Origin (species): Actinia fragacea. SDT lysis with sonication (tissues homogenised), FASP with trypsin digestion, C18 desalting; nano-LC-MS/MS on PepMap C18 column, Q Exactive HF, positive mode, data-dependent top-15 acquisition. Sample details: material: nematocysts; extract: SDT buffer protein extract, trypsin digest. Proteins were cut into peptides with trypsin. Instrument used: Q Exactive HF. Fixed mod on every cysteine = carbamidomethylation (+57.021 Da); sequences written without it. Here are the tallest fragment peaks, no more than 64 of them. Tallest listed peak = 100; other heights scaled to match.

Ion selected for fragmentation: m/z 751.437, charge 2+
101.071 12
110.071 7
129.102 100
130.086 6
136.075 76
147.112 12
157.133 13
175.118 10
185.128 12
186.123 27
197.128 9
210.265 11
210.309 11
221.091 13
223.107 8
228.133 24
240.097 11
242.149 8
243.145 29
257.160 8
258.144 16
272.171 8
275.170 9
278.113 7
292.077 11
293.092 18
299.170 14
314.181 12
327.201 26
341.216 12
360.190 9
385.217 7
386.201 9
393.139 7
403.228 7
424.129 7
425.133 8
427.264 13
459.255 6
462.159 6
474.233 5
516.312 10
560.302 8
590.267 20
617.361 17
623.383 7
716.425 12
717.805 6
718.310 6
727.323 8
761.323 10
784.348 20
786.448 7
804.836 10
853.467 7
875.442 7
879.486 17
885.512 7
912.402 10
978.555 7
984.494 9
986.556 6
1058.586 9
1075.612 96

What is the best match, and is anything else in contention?
#1 LAGGKPVYVTLQQK (confidence 0.90)

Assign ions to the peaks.
129.102: y(1)-H2O, 1075.612: y(9), 136.075: imm. Y, 243.145: int(GGK), 186.123: int(GK), 617.361: y(5), 879.486: y(7), 258.144: y(2)-NH3, 299.170: b(4), 427.264: b(5), 157.133: a(2), 147.112: y(1), 314.181: int(AGGK), 185.128: b(2), 716.425: y(6), 101.071: imm. Q, 516.312: y(4), 197.128: int(PV), 1058.586: y(9)-NH3, 386.201: y(3)-NH3, 360.190: int(PVY), 275.170: y(2), 560.302: int(PVYVT), 257.160: y(2)-H2O, 242.149: b(3), 623.383: b(7), 385.217: b(8)-NH3^2+, 885.512: b(9), 978.555: y(8), 786.448: b(8), 403.228: y(3), 130.086: y(1)-NH3, 986.556: b(10), 459.255: int(PVYV)

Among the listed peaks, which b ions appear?
b2, b3, b4, b5, b7, b8, b9 and b10.

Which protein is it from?
Kynurenine--oxoglutarate transaminase 3-like (LOC116293035, A0A6P8HMP6, Actinia tenebrosa), residues 189 to 202.

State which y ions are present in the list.
y1, y2, y3, y4, y5, y6, y7, y8 and y9.

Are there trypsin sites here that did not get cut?
No.